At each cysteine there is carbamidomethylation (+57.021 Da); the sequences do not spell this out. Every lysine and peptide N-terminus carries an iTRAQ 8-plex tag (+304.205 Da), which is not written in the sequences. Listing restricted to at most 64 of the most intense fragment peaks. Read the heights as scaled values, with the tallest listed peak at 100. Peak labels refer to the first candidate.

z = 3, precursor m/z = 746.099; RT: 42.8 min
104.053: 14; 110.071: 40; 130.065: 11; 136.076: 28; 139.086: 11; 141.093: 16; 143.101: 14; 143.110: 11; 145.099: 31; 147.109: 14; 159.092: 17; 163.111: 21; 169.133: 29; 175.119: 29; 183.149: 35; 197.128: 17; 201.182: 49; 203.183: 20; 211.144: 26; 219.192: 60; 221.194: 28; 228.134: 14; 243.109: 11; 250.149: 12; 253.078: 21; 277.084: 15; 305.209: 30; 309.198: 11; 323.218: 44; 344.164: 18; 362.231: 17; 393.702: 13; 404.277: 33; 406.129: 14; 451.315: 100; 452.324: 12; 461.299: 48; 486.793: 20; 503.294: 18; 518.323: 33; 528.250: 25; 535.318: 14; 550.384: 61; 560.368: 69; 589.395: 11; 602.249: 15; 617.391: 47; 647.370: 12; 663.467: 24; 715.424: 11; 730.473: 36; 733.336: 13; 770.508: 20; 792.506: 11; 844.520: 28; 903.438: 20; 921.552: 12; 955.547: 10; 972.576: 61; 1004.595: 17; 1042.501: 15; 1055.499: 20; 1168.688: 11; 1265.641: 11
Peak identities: y1 = 451.32; b6 = 972.58; y2 = 550.38; b3 = 617.39; b4 = 730.47; b1 = 404.28; b2 = 518.32; intact tag = 305.21; b5 = 844.52; y3 = 663.47; int PVM[+15.9949] = 344.16; y6-CH4SO = 1004.60; int PVM[+15.9949]EE = 602.25; imm M = 104.05; int M[+15.9949]EE = 406.13; y5 = 921.55; y4 = 792.51; b8 = 1168.69; a3 = 589.40; b6-NH3 = 955.55
Top hit: VNVLNQPVM[+15.9949]EEIVK (very strong)
Modifications: oxidation on M9
Chemical formula: C85[13C]14H170N24[15N]2O29S
Monoisotopic mass: 2235.2758 Da
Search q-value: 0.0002

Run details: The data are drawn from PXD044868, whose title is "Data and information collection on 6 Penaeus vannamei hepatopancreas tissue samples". Sample from Penaeus vannamei. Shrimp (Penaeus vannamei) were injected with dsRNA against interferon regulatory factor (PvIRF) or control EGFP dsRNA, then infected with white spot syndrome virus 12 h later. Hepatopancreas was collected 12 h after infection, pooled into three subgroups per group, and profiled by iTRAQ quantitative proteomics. Sample details: material: hepatopancreas; treatment: white spot syndrome virus infection; time: 12 h post infection. Protease: trypsin. The mass spectrometer was Q Exactive HF.